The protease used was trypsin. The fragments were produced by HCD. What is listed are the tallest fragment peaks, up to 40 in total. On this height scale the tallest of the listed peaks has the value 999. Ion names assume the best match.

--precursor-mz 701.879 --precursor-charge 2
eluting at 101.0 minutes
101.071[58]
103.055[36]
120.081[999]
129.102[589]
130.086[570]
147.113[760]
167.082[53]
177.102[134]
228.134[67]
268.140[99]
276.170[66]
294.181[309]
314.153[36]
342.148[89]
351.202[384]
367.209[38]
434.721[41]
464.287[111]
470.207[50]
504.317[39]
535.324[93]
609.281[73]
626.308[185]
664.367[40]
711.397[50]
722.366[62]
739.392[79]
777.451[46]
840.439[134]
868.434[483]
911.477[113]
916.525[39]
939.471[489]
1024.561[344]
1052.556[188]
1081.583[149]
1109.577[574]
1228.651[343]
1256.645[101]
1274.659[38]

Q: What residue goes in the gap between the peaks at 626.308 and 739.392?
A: Gap: 113.084 | Match: leucine or isoleucine (L/I) | Residue mass: 113.084

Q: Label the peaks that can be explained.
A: 147.113 [y1], 294.181 [y2], 351.202 [y3], 464.287 [y4], 535.324 [y5], 664.367 [y6], 777.451 [y7], 342.148 [b3], 470.207 [b4], 626.308 [b5], 739.392 [b6], 868.434 [b7], 434.721 [b7(2+)], 939.471 [b8], 1052.556 [b9], 1109.577 [b10], 1256.645 [b11], 129.102 [y1-H2O], 130.086 [y1-NH3], 276.170 [y2-H2O], 916.525 [y8-NH3], 609.281 [b5-NH3], 722.366 [b6-NH3], 314.153 [a3], 711.397 [a6], 840.439 [a7], 911.477 [a8], 1024.561 [a9], 1081.583 [a10], 1228.651 [a11], 228.134 [internal-VQ], 101.071 [imm. Q], 120.081 [imm. F]

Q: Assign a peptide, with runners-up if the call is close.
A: [Gln->pyro-Glu]-QMVQRIEALGFK
How sure: 0.99

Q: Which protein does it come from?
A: 2-Hydroxyacid oxidase 2 (Hao2, Q9NYQ2), residues 140 to 151.

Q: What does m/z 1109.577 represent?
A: The peak at m/z 1109.577 belongs to b10, i.e. the first 10 residues (QMVQRIEALG), charge 1+.